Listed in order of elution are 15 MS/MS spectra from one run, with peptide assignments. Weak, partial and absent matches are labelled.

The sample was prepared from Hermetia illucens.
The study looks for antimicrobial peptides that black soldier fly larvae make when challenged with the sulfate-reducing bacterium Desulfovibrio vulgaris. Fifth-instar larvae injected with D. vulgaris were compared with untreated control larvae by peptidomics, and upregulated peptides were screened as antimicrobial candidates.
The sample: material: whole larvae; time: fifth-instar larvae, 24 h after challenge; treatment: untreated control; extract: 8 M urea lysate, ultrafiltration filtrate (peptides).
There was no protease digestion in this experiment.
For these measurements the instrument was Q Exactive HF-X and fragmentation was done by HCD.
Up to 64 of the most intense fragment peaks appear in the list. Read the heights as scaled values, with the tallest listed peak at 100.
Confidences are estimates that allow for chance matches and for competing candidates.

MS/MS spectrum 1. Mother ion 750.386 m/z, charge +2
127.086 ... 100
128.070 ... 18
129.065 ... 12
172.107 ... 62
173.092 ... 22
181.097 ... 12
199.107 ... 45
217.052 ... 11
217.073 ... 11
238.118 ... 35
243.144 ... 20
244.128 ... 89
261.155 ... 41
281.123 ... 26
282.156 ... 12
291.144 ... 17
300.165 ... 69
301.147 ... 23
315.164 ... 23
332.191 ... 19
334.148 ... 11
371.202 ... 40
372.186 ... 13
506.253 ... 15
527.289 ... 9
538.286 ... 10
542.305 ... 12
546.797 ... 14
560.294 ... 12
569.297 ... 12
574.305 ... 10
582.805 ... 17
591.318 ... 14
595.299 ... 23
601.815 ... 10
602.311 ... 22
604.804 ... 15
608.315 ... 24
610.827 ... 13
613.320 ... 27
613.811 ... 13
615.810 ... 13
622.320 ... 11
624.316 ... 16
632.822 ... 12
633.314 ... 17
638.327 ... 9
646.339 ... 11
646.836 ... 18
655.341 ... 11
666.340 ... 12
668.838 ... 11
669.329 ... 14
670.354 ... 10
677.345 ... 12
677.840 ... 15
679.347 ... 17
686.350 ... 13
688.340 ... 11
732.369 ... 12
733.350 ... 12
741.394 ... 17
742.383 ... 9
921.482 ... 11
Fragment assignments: no assignments
Peptide: none found

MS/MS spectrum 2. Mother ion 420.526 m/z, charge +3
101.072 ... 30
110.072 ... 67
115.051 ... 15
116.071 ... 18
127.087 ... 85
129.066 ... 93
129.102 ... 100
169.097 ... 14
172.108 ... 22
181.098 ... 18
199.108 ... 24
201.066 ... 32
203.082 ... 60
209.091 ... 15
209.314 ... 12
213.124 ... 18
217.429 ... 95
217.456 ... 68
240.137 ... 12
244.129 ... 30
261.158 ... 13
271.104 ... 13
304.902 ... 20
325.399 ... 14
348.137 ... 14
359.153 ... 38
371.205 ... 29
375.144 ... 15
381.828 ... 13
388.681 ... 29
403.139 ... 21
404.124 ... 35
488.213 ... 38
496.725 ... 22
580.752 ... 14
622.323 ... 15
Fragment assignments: no assignments
Peptide: no reliable match

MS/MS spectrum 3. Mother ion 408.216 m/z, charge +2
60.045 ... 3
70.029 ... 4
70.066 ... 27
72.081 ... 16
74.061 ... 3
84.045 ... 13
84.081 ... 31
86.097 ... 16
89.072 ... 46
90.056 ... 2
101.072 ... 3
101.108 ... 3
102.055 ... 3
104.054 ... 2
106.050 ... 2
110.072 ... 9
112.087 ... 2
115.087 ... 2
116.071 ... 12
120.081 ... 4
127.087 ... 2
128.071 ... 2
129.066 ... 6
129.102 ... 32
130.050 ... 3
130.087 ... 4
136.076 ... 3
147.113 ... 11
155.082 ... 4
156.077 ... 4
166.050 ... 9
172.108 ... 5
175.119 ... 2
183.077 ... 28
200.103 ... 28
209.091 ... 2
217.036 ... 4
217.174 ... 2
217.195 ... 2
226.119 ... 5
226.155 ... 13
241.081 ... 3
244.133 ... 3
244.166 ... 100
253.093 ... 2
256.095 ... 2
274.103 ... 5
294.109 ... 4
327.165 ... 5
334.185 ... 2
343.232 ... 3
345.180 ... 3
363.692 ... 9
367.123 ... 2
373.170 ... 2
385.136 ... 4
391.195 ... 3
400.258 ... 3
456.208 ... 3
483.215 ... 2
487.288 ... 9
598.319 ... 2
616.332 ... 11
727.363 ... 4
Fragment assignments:
y(1) 147.113
y(2) 244.166
y(3) 343.232
y(4) 400.258
y(5) 487.288
y(6) 616.332
b(2) 200.103
y(1)-H2O 129.102
y(1)-NH3 130.087
y(2)-H2O 226.155
y(6)-H2O 598.319
y(7)-NH3 727.363
y(7)-H2O++ 363.692
b(2)-NH3 183.077
a(2) 172.108
int(ESG-H2O) 256.095
int(ESG) 274.103
int(ESGV) 373.170
imm. S 60.045
imm. P 70.066
imm. V 72.081
imm. E-H2O 84.045
imm. K-NH3 84.081
imm. Q 101.072
imm. K 101.108
imm. E 102.055
Peptide: AQESGVPK (very high)
PTMs: none

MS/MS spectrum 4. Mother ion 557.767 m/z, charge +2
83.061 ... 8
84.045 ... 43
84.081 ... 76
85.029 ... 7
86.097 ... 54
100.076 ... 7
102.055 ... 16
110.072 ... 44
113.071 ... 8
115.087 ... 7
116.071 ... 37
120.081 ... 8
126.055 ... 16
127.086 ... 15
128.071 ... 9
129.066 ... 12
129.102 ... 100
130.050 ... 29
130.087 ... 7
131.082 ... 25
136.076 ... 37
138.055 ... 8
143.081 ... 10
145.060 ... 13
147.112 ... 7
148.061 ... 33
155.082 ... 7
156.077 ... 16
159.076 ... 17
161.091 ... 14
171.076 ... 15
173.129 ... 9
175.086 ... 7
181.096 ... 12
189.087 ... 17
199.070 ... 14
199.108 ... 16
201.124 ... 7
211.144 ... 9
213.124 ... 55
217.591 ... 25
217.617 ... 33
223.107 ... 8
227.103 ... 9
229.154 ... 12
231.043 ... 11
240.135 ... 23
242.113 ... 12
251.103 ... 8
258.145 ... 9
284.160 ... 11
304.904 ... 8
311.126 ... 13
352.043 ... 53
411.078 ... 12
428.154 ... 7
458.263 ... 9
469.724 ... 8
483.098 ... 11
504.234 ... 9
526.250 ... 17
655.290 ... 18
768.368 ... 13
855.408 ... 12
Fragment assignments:
y(1) 148.061
y(2) 311.126
y(4) 526.250
y(5) 655.290
y(6) 768.368
y(7) 855.408
b(2) 159.076
y(1)-H2O 130.050
y(8)-H2O++ 469.724
b(3)-H2O 242.113
a(2) 131.082
int(SLEK) 458.263
imm. E-H2O 84.045
imm. K-NH3 84.081
imm. L/I 86.097
imm. E 102.055
imm. Y 136.076
Peptide: ASTSLEKSYE (very high)
PTMs: none

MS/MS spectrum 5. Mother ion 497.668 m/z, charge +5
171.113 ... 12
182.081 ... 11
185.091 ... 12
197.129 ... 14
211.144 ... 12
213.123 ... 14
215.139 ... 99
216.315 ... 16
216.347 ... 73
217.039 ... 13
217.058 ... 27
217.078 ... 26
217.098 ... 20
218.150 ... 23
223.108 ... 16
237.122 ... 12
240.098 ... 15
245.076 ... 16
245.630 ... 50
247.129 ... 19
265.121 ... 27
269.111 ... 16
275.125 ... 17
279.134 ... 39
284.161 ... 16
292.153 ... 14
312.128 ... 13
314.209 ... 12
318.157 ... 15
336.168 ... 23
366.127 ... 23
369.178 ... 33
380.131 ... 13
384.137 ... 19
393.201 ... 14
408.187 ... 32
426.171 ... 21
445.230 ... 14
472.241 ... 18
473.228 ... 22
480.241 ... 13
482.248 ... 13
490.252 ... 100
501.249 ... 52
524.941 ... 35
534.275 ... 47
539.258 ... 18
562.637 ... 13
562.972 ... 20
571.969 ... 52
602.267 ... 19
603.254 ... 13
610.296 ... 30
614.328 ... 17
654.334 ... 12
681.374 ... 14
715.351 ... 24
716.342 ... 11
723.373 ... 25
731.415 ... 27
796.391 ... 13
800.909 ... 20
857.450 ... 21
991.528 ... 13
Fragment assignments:
y(2) 292.153
y(3) 393.201
y(4) 490.252
y(4)++ 245.630
b(3) 312.128
b(4) 426.171
b(5) 539.258
b(6) 610.296
b(7) 723.373
b(13)++ 654.334
b(14)+++ 482.248
b(15)+++ 501.249
b(16)++ 800.909
b(16)+++ 534.275
b(17)++ 857.450
b(17)+++ 571.969
y(4)-H2O 472.241
int(PTH-H2O) 318.157
int(PTH) 336.168
Peptide: SSHNIAIPVHGGHHGVLPAIPTHH-[Amidated] (very high)
PTMs: amidation on the C-terminus

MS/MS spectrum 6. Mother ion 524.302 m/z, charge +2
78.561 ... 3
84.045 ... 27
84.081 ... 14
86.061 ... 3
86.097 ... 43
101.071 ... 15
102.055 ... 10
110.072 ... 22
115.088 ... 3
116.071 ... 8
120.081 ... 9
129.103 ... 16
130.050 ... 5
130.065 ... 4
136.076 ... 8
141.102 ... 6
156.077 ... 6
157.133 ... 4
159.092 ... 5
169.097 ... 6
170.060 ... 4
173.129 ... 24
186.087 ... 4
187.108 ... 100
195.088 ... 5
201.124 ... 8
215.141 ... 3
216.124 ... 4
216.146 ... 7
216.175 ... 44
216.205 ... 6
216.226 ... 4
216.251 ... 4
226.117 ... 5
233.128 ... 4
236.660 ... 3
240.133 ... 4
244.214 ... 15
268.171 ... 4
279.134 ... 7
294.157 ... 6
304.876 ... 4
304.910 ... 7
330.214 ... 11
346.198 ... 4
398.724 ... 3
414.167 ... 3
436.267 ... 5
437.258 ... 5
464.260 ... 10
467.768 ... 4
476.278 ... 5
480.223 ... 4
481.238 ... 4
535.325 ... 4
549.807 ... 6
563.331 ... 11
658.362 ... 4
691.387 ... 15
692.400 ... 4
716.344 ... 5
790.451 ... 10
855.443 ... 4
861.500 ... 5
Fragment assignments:
y(2) 187.108
b(2) 195.088
b(3) 294.157
b(5) 464.260
b(6) 563.331
b(7) 691.387
b(7)++ 346.198
b(8) 790.451
b(9) 861.500
y(2)-H2O 169.097
y(3)-H2O 240.133
a(5) 436.267
imm. Q-NH3 84.045
imm. L/I 86.097
imm. Q 101.071
imm. H 110.072
Peptide: GHVGLVQVAPA (high)
PTMs: none

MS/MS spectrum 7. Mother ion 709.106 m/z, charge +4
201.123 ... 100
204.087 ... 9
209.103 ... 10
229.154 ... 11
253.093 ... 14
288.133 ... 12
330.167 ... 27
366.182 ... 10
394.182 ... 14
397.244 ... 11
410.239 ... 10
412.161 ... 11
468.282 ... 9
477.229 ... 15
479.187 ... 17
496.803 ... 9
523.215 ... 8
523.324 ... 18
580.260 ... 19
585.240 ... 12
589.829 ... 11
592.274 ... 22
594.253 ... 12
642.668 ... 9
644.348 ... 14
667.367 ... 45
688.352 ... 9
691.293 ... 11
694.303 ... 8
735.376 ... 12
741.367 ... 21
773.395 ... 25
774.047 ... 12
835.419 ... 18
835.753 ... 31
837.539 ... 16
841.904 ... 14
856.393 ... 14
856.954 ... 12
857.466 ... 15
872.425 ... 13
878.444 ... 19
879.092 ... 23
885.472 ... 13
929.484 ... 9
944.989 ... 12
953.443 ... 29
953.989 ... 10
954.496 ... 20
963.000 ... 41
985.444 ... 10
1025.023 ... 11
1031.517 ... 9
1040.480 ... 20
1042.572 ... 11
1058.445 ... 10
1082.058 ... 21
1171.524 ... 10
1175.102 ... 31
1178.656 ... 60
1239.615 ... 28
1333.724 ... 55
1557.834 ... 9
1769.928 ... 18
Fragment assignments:
y(8)++ 496.803
y(11) 1333.724
y(11)++ 667.367
y(14)++ 856.954
y(16)++ 963.000
y(17)++ 1031.517
y(19)+++ 735.376
y(20)+++ 773.395
y(21)+++ 835.419
y(22)+++ 878.444
b(2) 201.123
b(3) 330.167
b(12)++ 694.303
b(17)++ 985.444
y(13)-H2O 1557.834
y(16)-H2O++ 953.989
y(16)-NH3++ 954.496
int(NAAH) 394.182
int(PDHE) 479.187
int(PDHEI) 592.274
y(21)+++ M+1 835.753
Peptide: SLEWNAAHPDHEIPEDQLRPTLKH (high)
PTMs: none

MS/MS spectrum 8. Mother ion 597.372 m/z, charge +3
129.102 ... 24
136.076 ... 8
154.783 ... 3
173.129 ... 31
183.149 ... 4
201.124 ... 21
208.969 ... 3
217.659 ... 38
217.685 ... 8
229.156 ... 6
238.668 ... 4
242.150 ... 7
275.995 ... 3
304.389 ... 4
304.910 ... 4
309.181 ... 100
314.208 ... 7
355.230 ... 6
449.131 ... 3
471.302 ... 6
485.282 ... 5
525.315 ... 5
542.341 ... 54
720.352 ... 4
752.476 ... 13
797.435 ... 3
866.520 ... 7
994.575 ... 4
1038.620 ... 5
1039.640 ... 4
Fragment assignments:
y(5) 542.341
y(7) 752.476
y(8) 866.520
y(9) 994.575
b(2) 201.124
b(3) 314.208
b(9) 1038.620
y(5)-NH3 525.315
a(2) 173.129
Peptide: SIILQLKQNPLPAKRA (high)
PTMs: none

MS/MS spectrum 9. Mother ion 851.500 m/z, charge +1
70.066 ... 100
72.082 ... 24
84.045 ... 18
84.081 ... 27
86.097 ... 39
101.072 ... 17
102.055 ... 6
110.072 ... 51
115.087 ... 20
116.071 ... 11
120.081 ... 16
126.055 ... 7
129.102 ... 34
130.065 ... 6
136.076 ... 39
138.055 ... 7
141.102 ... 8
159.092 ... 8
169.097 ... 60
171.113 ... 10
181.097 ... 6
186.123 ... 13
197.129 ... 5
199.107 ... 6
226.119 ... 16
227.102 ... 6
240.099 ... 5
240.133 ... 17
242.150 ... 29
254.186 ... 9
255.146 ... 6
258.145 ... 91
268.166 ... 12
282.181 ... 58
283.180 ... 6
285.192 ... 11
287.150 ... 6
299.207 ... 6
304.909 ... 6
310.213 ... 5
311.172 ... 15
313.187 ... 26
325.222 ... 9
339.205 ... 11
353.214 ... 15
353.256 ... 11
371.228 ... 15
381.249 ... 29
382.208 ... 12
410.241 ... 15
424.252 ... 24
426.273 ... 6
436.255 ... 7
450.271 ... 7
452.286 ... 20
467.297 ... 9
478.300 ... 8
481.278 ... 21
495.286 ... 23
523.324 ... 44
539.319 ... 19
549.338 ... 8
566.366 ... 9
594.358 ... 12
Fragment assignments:
y(3) 258.145
y(4) 371.228
y(6) 539.319
b(2) 171.113
b(3) 242.150
b(4) 313.187
b(5) 410.241
b(6) 481.278
b(7) 594.358
y(3)-H2O 240.133
a(4) 285.192
a(7) 566.366
int(PAL) 282.181
int(AAAP) 311.172
int(PALPA) 450.271
imm. P 70.066
imm. V 72.082
imm. L/I 86.097
Peptide: VAAAPALPAA (high)
PTMs: none

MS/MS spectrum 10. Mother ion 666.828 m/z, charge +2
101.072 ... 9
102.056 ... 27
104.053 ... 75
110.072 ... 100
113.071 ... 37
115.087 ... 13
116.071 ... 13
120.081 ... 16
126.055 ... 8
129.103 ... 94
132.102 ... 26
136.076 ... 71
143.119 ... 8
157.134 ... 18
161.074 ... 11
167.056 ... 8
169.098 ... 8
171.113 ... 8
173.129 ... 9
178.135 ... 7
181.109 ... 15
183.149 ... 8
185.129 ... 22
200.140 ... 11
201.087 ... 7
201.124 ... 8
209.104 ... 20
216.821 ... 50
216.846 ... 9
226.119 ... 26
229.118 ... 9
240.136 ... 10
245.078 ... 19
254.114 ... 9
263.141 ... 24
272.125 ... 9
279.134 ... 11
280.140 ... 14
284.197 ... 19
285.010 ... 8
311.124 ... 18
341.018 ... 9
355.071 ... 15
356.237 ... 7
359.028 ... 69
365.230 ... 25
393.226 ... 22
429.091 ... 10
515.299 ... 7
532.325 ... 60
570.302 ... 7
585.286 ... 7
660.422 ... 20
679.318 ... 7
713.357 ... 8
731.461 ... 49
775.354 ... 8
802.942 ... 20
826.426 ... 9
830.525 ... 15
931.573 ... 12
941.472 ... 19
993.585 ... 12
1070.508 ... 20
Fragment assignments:
y(1) 132.102
y(2) 263.141
b(6) 713.357
b(7) 826.426
b(8) 941.472
b(9) 1070.508
imm. Q 101.072
imm. E 102.056
imm. M 104.053
Peptide: KLNNDQLDEMI (high)
PTMs: none

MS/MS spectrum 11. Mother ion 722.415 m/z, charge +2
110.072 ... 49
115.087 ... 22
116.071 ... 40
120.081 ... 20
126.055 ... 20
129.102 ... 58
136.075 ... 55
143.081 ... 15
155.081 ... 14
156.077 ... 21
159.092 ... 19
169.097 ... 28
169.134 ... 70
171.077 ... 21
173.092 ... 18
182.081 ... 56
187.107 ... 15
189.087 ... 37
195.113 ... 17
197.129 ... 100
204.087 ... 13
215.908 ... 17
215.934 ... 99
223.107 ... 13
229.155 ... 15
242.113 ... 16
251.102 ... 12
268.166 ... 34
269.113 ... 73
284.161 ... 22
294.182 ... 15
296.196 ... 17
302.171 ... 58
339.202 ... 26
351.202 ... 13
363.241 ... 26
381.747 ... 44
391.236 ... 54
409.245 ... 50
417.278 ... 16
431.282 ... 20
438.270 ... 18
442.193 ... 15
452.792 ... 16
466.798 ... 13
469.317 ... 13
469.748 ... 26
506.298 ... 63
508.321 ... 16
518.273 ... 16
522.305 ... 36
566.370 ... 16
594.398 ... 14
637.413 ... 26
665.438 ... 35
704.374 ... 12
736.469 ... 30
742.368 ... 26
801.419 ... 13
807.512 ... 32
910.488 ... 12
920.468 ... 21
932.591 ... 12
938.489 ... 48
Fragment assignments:
y(1) 182.081
y(2) 269.113
b(2) 143.081
b(4) 339.202
b(5) 438.270
b(6) 566.370
b(7) 637.413
b(8) 736.469
b(9) 807.512
b(10)++ 452.792
y(2)-H2O 251.102
a(2) 115.087
int(APV) 268.166
int(PVV) 296.196
int(PVVKAV) 594.398
imm. Y 136.075
Peptide: AAPVVKAVAPVATSY (very high)
PTMs: none

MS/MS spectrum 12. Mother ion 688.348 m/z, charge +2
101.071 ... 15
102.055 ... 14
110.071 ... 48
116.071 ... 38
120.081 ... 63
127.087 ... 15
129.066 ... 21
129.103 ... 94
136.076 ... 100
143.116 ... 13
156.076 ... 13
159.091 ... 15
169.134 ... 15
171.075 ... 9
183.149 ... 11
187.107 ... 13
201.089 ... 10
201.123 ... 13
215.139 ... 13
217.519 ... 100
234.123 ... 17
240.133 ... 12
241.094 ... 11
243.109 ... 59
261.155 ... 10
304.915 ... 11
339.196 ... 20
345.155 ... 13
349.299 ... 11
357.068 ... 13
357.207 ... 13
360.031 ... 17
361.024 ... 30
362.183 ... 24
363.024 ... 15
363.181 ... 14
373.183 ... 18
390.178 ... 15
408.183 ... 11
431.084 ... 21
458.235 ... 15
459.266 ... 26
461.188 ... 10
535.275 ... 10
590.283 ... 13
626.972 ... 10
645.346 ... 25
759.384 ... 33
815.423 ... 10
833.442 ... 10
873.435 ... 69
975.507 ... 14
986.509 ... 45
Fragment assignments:
y(4) 459.266
y(5) 645.346
y(6) 759.384
y(7) 873.435
y(8) 986.509
b(2) 129.066
b(3) 243.109
b(4) 390.178
a(2) 101.071
a(4) 362.183
imm. F 120.081
imm. W 159.091
Peptide: AGNFLNNWNRVA (very high)
PTMs: none

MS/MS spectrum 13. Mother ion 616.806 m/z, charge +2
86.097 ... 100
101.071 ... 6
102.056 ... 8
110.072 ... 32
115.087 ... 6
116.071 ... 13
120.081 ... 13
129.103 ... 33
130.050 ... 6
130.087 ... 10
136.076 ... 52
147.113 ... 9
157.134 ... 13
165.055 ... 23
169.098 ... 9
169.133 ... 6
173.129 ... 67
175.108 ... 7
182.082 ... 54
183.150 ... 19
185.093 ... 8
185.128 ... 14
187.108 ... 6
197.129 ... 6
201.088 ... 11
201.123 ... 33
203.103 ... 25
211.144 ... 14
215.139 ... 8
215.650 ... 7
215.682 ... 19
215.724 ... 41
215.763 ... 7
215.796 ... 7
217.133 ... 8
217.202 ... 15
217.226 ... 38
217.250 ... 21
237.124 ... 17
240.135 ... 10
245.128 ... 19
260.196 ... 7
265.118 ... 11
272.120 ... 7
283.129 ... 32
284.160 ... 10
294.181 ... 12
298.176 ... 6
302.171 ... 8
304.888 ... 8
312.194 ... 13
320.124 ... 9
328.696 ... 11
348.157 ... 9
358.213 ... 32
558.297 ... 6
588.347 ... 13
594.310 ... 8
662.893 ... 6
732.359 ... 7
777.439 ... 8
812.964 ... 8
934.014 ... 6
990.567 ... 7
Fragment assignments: no assignments
Peptide: no confident match

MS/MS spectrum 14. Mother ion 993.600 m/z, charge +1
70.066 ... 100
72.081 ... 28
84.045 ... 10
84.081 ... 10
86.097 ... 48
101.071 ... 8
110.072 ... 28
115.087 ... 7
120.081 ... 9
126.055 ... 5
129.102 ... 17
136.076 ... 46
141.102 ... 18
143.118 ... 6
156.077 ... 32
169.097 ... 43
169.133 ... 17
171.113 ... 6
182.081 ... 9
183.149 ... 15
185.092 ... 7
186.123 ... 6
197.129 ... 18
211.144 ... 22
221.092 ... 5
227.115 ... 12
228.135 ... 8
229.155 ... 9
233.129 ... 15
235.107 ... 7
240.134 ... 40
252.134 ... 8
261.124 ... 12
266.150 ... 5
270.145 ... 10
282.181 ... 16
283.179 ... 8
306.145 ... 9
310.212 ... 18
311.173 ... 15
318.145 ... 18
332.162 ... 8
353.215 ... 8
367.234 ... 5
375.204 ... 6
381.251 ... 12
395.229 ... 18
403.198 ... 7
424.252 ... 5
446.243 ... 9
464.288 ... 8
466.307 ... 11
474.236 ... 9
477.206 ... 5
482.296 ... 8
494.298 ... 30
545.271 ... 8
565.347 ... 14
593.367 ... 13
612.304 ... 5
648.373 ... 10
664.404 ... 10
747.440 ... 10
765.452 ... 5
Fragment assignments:
y(2) 229.155
b(2) 197.129
b(5) 494.298
b(6) 593.367
b(7) 664.404
b(8) 765.452
y(2)-H2O 211.144
y(5)-H2O 482.296
b(8)-H2O 747.440
a(2) 169.133
int(ATP-H2O) 252.134
int(ATP) 270.145
int(PLV) 310.212
int(PLVA) 381.251
int(PSPL) 395.229
imm. P 70.066
imm. V 72.081
imm. L/I 86.097
Peptide: VPSPLVATPL (high)
PTMs: none

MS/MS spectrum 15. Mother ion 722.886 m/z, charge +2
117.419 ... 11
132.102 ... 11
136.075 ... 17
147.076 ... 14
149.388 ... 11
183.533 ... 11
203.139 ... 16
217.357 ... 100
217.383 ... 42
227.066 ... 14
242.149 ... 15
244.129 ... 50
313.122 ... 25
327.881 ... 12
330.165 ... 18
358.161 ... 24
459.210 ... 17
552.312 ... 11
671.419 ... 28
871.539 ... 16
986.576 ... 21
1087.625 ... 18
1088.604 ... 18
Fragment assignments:
y(1) 132.102
y(2) 203.139
y(6) 671.419
y(8) 871.539
y(9) 986.576
y(10) 1087.625
b(3) 358.161
b(4) 459.210
b(2)-H2O 227.066
a(3) 330.165
Peptide: [Acetyl]-SDLTDSIARLQAL (very high)
PTMs: acetylation on the N-terminus